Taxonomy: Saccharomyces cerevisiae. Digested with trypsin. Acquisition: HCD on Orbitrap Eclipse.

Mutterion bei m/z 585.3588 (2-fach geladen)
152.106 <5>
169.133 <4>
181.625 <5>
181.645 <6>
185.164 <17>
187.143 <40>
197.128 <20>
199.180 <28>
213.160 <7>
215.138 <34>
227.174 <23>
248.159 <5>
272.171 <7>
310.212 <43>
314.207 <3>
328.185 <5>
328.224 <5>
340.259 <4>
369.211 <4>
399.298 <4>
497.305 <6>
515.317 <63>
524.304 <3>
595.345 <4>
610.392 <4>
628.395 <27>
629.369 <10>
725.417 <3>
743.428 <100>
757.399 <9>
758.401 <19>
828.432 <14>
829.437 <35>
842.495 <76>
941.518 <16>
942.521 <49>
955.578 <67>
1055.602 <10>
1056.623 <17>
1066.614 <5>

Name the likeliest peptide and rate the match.
LTLVDLPGLTK (90%) / LTLVDLPGITK (5%)

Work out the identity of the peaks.
185.164 int LV-CO, 187.143 a2, 197.128 b2-H2O, 213.160 int LV, 215.138 b2, 248.159 y2, 310.212 b3-H2O, 314.207 int TLV, 328.185 int LVD, 328.224 b3, 369.211 int PGLT, 497.305 y5-H2O, 515.317 y5, 524.304 b5-H2O, 610.392 y6-H2O, 628.395 y6, 725.417 y7-H2O, 743.428 y7, 842.495 y8, 955.578 y9, 1056.623 y10

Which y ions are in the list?
y2, y5, y6, y7, y8, y9 and y10.